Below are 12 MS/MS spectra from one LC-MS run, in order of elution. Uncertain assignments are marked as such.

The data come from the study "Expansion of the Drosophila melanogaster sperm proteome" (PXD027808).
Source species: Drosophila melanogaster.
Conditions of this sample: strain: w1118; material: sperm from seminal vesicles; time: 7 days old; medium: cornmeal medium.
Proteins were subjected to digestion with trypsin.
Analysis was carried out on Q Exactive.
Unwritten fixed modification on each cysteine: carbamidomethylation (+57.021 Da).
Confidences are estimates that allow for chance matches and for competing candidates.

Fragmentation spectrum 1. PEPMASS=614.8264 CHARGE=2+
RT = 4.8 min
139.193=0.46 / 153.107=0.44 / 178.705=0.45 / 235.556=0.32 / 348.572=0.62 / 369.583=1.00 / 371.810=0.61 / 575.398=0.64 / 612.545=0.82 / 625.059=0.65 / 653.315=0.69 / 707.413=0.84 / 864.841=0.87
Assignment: unidentified
Neutral mass: 1227.638 Da

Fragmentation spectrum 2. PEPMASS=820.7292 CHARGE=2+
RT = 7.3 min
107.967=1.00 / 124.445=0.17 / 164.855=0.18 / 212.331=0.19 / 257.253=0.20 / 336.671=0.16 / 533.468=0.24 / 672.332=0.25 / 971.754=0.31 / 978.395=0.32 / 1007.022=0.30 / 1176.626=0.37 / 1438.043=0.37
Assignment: not identified
Neutral mass: 1639.444 Da

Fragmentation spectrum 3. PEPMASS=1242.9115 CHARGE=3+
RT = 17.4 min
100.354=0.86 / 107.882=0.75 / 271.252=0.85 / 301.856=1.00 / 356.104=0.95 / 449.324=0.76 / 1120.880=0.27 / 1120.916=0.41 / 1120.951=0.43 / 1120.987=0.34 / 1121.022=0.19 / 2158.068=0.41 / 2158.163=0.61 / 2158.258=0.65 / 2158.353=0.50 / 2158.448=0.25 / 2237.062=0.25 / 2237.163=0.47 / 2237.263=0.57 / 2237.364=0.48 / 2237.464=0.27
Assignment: no reliable match
Neutral mass: 3725.713 Da

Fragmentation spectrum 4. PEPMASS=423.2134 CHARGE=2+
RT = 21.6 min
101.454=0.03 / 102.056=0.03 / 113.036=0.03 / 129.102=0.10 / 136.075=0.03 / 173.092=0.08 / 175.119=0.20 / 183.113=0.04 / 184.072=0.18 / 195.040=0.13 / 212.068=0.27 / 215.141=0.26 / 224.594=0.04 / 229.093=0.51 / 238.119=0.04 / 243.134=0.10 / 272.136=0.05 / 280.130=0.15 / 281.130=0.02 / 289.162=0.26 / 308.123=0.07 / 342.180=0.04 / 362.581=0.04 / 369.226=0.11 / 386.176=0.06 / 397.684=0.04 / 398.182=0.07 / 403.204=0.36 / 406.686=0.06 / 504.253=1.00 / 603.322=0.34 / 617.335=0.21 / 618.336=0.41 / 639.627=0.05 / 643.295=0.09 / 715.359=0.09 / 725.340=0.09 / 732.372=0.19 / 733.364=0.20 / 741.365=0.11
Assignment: NNITNNR (90%)
Modifications: none | Protein match: Dynein axonemal heavy chain 7 (Dhc36C, A0A6H2EJG3) | Residues: 2567-2573 | Neutral mass: 844.412 Da
Annotated peaks: {"175.119": "y1", "212.068": "b2-NH3", "215.141": "IT internal", "229.093": "b2", "272.136": "y2-NH3", "289.162": "y2", "342.180": "b3", "386.176": "y3-NH3", "403.204": "y3", "504.253": "y4", "617.335": "y5"}

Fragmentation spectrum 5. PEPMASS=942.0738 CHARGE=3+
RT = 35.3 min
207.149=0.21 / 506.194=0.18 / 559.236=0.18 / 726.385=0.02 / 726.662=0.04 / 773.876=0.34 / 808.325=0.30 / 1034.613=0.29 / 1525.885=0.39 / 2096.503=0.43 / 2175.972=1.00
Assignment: unassigned
Neutral mass: 2823.200 Da

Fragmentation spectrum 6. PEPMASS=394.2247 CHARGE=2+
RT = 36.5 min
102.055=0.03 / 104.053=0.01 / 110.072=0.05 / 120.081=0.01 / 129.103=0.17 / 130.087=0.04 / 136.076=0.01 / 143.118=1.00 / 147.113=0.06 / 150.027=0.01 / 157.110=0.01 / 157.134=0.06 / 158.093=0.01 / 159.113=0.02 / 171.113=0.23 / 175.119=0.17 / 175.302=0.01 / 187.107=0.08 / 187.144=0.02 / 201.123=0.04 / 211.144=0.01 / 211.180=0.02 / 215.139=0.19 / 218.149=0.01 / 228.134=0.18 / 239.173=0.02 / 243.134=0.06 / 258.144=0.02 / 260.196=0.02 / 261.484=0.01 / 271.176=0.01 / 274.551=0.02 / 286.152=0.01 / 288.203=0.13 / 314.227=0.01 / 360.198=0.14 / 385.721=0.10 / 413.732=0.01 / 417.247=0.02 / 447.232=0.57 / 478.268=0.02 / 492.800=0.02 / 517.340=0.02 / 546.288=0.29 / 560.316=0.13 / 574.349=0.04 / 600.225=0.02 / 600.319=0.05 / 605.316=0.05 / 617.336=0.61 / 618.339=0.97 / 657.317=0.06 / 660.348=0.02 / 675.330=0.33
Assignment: GIGLSGQR (90%)
Modifications: none | Neutral mass: 786.435 Da
Annotated peaks: {"143.118": "a2", "157.110": "y1-H2O", "158.093": "y1-NH3", "171.113": "b2", "175.119": "y1", "201.123": "LS internal", "228.134": "b3", "258.144": "GLS internal", "286.152": "y2-NH3", "360.198": "y3", "447.232": "y4", "560.316": "y5", "617.336": "y6"}

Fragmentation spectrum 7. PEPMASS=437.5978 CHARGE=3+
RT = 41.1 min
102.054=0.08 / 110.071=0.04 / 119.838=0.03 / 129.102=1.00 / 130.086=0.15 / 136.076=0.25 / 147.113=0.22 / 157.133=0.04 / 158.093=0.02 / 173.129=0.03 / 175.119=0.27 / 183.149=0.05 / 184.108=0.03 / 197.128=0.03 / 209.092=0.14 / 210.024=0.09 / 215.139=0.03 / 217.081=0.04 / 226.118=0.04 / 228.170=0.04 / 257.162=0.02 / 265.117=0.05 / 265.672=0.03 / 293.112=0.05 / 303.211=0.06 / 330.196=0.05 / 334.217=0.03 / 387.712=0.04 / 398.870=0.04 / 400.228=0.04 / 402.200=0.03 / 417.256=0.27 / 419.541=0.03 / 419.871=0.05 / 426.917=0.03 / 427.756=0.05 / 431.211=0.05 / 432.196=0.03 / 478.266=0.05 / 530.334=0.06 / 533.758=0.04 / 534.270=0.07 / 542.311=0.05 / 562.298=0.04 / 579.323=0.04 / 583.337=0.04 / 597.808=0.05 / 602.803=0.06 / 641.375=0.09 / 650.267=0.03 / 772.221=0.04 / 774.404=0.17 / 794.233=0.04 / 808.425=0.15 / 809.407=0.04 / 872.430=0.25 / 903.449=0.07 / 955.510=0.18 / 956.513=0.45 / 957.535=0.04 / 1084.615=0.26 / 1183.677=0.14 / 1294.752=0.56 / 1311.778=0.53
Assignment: KVKPIRPDTEK (55%)
Neutral mass: 1309.772 Da
Annotated peaks: {"102.054": "imm. E", "129.102": "y1-H2O", "130.086": "y1-NH3", "147.113": "y1", "228.170": "b2", "478.266": "y8++", "542.311": "y9++", "583.337": "y10-NH3++", "955.510": "y8"}

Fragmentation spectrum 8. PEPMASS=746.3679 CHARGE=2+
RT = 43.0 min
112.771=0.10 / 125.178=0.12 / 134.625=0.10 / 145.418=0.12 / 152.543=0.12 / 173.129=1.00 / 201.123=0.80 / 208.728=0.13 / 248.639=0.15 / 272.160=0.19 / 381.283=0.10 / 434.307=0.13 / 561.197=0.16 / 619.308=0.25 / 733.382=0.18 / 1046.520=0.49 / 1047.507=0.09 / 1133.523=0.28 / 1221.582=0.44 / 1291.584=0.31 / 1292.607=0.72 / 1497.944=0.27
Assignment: ISASSSNLLCFHR (50%)
Neutral mass: 1490.721 Da
Annotated peaks: {"173.129": "a2", "201.123": "b2", "272.160": "b3", "1046.520": "y8"}

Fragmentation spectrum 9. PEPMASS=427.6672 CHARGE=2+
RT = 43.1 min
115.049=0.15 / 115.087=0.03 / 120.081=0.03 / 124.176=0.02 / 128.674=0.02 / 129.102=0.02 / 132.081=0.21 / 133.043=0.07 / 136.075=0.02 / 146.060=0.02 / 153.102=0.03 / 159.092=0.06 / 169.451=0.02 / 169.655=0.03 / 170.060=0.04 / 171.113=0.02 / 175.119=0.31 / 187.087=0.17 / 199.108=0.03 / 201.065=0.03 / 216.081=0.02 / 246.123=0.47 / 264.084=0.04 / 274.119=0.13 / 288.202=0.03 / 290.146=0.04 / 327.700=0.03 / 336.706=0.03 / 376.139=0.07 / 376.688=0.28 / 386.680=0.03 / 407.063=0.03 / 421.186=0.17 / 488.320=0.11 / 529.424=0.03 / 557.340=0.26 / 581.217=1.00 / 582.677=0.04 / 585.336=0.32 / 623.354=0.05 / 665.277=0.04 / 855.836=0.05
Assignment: no reliable match
Neutral mass: 853.320 Da

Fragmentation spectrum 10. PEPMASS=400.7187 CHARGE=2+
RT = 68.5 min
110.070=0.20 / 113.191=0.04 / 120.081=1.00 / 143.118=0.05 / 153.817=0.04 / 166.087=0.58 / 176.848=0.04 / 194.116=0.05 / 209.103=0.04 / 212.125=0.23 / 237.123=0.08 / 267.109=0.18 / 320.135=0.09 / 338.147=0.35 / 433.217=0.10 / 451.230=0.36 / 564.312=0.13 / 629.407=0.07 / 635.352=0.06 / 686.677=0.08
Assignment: unassigned
Neutral mass: 799.423 Da

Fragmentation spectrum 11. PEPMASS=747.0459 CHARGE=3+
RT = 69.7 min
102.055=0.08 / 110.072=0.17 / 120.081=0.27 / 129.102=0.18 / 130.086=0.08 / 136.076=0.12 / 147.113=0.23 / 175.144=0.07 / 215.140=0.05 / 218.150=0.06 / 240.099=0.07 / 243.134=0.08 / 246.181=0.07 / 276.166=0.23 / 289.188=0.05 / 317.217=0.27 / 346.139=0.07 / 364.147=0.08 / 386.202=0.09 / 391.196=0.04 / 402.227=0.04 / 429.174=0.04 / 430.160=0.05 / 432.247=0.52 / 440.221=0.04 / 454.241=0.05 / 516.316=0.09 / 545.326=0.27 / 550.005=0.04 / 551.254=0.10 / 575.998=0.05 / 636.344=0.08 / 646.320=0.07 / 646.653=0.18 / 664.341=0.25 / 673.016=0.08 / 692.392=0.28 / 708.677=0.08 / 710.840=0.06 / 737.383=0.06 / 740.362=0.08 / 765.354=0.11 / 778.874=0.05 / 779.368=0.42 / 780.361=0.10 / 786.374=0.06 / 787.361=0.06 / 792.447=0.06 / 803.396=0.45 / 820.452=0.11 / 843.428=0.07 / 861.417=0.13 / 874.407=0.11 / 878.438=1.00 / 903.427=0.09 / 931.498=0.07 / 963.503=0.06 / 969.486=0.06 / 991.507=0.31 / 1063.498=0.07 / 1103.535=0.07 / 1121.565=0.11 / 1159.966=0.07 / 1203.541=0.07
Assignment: unassigned
Neutral mass: 2238.116 Da

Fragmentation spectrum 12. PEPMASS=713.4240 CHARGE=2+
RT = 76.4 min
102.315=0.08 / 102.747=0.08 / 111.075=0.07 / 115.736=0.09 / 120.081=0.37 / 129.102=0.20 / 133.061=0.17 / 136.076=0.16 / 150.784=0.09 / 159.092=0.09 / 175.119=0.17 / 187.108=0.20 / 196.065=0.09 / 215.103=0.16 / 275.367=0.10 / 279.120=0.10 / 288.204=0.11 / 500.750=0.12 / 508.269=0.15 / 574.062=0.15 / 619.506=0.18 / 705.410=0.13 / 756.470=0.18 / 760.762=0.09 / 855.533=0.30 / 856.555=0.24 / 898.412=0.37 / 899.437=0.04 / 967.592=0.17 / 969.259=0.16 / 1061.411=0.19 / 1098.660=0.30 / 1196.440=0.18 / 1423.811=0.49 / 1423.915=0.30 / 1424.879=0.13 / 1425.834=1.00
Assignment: DVIDKVQNIILR (90%)
Modifications: none | Protein match: Dynein heavy chain at 62B (Dhc62B, Q7KVA7) | Residues: 390-401 | Neutral mass: 1424.833 Da
Annotated peaks: {"175.119": "y1", "187.108": "a2", "215.103": "b2", "288.204": "y2", "756.470": "y6", "855.533": "y7", "1098.660": "y9", "1425.834": "precursor"}